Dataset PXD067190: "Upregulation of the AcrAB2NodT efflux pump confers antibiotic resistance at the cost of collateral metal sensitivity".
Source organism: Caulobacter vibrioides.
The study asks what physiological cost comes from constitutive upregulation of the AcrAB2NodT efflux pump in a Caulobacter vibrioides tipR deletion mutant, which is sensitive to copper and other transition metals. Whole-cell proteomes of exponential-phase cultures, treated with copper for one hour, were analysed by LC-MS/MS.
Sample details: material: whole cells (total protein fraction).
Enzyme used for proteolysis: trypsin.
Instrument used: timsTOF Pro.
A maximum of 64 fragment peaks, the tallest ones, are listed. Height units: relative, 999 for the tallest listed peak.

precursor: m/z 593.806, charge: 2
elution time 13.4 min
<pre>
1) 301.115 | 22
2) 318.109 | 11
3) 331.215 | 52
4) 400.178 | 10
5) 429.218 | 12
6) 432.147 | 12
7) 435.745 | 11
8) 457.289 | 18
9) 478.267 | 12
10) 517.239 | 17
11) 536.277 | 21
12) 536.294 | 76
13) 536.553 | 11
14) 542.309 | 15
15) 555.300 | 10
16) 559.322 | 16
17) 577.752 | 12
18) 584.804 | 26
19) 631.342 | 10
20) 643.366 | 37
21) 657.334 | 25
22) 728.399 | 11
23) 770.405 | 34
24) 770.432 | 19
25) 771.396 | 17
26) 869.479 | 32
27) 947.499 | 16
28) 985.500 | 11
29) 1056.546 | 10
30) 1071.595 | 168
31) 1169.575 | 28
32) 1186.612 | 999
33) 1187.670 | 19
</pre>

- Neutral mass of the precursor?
  By the relation M = (m/z − 1.00728) × 2, M is 1185.597 Da.

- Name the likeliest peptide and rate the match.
  DGQVLDLDRR
Chance of being right: 90%
Alternative assignments: n/a

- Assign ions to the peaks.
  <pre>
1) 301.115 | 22 b3
2) 318.109 | 11 ?
3) 331.215 | 52 y2
4) 400.178 | 10 b4
5) 429.218 | 12 y3-NH3
6) 432.147 | 12 ?
7) 435.745 | 11 ?
8) 457.289 | 18 ?
9) 478.267 | 12 ?
10) 517.239 | 17 ?
11) 536.277 | 21 ?
12) 536.294 | 76 y9(2+)
13) 536.553 | 11 ?
14) 542.309 | 15 y4-NH3
15) 555.300 | 10 ?
16) 559.322 | 16 y4
17) 577.752 | 12 ?
18) 584.804 | 26 parent-H2O(2+)
19) 631.342 | 10 ?
20) 643.366 | 37 ?
21) 657.334 | 25 y5-NH3
22) 728.399 | 11 ?
23) 770.405 | 34 y6-NH3
24) 770.432 | 19 ?
25) 771.396 | 17 ?
26) 869.479 | 32 y7-NH3
27) 947.499 | 16 ?
28) 985.500 | 11 ?
29) 1056.546 | 10 ?
30) 1071.595 | 168 y9
31) 1169.575 | 28 ?
32) 1186.612 | 999 parent
33) 1187.670 | 19 ?
</pre>

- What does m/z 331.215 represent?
  m/z 331.215 is due to y2, that is, the last 2 residues (RR), charge 1+.

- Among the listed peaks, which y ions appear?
  y2, y4 and y9.

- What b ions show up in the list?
  b3 and b4.